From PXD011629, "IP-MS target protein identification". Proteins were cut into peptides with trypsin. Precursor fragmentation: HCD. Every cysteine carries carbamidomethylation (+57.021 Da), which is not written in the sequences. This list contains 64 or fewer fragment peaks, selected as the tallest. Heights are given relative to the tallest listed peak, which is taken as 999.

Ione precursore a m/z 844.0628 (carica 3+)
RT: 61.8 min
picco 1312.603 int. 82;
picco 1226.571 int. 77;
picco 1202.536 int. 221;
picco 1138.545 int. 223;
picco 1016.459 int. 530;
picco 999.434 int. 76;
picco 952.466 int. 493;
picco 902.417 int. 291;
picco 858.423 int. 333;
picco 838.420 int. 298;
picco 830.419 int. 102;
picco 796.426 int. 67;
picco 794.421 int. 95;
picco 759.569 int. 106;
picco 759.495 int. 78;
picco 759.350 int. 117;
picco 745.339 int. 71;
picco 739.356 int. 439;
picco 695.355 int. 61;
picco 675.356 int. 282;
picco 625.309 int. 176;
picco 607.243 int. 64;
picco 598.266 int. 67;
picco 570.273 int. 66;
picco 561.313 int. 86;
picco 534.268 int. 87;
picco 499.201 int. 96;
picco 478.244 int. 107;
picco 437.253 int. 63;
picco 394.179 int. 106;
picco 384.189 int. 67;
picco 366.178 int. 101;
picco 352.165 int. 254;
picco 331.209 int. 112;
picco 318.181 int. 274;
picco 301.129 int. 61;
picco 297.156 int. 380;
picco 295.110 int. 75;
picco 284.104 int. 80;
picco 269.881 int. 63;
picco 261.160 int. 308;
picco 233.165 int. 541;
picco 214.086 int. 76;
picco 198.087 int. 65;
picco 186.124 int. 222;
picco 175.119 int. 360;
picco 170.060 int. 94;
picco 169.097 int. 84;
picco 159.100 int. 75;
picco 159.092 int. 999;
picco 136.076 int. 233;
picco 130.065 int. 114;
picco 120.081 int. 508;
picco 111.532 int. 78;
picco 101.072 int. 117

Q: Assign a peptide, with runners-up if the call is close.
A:
- FLGFFM(ox)VPAQSSWNYNFM(ox)GVR (0.99)

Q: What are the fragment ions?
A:
175.119: y1
331.209: y3
478.244: y4
625.309: y5
739.356: y6
902.417: y7
1016.459: y8
1202.536: y9
261.160: b2
318.181: b3
759.350: b6
858.423: b7
561.313: y5-CH4SO
675.356: y6-CH4SO
838.420: y7-CH4SO
952.466: y8-CH4SO
999.434: y8-NH3
1138.545: y9-CH4SO
1312.603: y11-CH4SO
695.355: b6-CH4SO
794.421: b7-CH4SO
233.165: a2
169.097: int. PA
295.110: int. FM(ox)
297.156: int. PAQ
301.129: int. WN
352.165: int. GFF
384.189: int. PAQS
394.179: int. FM(ox)V
499.201: int. GFFM(ox)
101.072: Q immonium
120.081: F immonium
136.076: Y immonium
159.092: W immonium

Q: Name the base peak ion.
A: m/z 159.092 corresponds to W immonium, i.e. the immonium ion of tryptophan.

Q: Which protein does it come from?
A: Pre-mRNA-processing-splicing factor 8 (PRPF8, Q6P2Q9, Homo sapiens), residues 2267 to 2287.